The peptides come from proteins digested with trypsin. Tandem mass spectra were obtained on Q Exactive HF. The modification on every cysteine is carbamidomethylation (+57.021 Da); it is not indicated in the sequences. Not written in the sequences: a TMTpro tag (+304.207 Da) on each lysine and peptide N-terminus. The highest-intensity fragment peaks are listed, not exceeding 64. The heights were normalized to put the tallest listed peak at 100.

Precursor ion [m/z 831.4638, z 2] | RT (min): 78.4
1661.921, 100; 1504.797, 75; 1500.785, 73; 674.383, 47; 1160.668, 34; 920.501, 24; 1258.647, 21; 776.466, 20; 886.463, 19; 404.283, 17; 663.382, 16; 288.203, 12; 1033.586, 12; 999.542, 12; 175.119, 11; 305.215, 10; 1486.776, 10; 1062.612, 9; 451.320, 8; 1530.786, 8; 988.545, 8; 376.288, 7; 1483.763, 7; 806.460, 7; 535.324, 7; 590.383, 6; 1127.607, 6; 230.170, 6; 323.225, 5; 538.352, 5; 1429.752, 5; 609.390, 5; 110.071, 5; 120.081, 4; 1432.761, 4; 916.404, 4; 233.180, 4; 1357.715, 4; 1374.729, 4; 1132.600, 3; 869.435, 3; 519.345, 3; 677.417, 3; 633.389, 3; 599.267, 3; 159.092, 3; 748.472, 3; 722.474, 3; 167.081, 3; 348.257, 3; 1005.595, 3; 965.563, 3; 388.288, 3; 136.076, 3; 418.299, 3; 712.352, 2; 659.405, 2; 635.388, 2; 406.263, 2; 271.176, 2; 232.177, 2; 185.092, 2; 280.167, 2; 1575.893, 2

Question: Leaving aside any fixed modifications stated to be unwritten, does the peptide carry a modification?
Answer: No, there is none to report.

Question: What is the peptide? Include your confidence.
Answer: VMQLPDSGLEIR
How sure: high, 99%
Other contenders: n/a

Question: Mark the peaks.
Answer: [(1661.921, "precursor"), (674.383, "y(6)"), (1258.647, "y(11)"), (776.466, "b(4)"), (886.463, "y(8)"), (404.283, "b(1)"), (663.382, "b(3)"), (288.203, "y(2)"), (999.542, "y(9)"), (175.119, "y(1)"), (305.215, "tag ion"), (988.545, "b(6)"), (376.288, "a(1)"), (535.324, "b(2)"), (1127.607, "y(10)"), (1374.729, "b(10)"), (1132.600, "b(8)"), (869.435, "y(8)-NH3"), (599.267, "internal-PDSGLE"), (748.472, "a(4)"), (635.388, "a(3)"), (271.176, "y(2)-NH3")]

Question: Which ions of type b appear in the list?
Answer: b1, b2, b3, b4, b6, b8 and b10.